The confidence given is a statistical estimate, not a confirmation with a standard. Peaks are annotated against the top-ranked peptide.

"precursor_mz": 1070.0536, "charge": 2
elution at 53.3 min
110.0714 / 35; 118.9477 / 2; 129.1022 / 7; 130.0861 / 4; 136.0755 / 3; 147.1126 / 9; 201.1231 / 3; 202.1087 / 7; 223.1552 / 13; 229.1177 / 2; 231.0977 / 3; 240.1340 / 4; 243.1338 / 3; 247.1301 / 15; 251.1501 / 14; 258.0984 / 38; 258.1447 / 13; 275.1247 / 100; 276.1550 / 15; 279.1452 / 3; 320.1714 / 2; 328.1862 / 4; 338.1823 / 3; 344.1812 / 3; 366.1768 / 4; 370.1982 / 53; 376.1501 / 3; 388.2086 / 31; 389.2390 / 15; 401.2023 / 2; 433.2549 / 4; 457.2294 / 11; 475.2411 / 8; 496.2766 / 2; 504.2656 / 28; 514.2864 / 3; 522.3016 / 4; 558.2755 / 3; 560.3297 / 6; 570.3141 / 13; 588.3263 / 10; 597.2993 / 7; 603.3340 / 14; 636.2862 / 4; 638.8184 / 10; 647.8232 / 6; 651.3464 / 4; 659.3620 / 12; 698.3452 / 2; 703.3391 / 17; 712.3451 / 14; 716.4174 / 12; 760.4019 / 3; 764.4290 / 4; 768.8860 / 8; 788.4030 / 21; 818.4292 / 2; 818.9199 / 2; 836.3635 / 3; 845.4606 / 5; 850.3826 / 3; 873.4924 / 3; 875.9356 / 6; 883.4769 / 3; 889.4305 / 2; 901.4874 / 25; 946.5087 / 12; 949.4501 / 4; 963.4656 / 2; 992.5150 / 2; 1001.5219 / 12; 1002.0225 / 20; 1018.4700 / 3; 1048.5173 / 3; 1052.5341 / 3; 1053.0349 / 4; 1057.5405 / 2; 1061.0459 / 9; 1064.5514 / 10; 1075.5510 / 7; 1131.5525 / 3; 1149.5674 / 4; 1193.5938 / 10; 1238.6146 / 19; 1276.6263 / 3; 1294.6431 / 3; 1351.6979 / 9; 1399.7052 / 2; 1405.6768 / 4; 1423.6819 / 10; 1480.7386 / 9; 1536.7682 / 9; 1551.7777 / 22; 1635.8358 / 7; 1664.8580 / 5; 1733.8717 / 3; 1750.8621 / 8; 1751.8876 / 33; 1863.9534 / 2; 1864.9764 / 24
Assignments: 147.1126 is y1, 276.1550 is y2, 389.2390 is y3, 504.2656 is y4, 603.3340 is y5, 716.4174 is y6, 845.4606 is y7, 946.5087 is y8, 1075.5510 is y9, 1238.6146 is y10, 1351.6979 is y11, 1480.7386 is y12, 1551.7777 is y13, 1664.8580 is y14, 1751.8876 is y15, 1864.9764 is y16, 1001.5219 is y17²⁺, 275.1247 is b2, 388.2086 is b3, 475.2411 is b4, 588.3263 is b5, 659.3620 is b6, 788.4030 is b7, 901.4874 is b8, 1064.5514 is b9, 1193.5938 is b10, 597.2993 is b10²⁺, 1294.6431 is b11, 647.8232 is b11²⁺, 1423.6819 is b12, 712.3451 is b12²⁺, 1536.7682 is b13, 768.8860 is b13²⁺, 1635.8358 is b14, 818.4292 is b14²⁺, 1750.8621 is b15, 875.9356 is b15²⁺, 1863.9534 is b16, 129.1022 is y1-H2O, 130.0861 is y1-NH3, 258.1447 is y2-H2O, 1057.5405 is y9-H2O, 1733.8717 is y15-H2O, 992.5150 is y17-H2O²⁺, 370.1982 is b3-H2O, 457.2294 is b4-H2O, 570.3141 is b5-H2O, 883.4769 is b8-H2O, 1276.6263 is b11-H2O, 638.8184 is b11-H2O²⁺, 1405.6768 is b12-H2O, 703.3391 is b12-H2O²⁺, 247.1301 is a2, 560.3297 is a5, 873.4924 is a8, 1061.0459 is precursor-H2O²⁺, 201.1231 is int IS, 223.1552 is int HI-CO, 229.1177 is int DI, 231.0977 is int ET, 243.1338 is int EI, 251.1501 is int HI, 320.1714 is int HIS-H2O, 328.1862 is int LVD, 338.1823 is int HIS, 344.1812 is int TEL, 401.2023 is int SIAE, 110.0714 is imm H, 136.0755 is imm Y, 1002.0225 is y17²⁺ 13C
Top hit: HHISIAEIYETELVDIEK (99%)
Modified residues: none | Calculated mass: 2138.0895 Da | Explained intensity: 86% | From protein: Alpha-soluble NSF attachment protein (NAPA, P54920) | Protein positions: 123-140 | Species: Homo sapiens | Residues whose order the peaks leave open: none

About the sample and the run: The biological source of the sample is Homo sapiens. Sample conditions: material: right atrium biopsy; clinical group: mitral valve regurgitation; fraction: 8. Digest: trypsin. Fragment spectra were generated by HCD and measured on Q Exactive.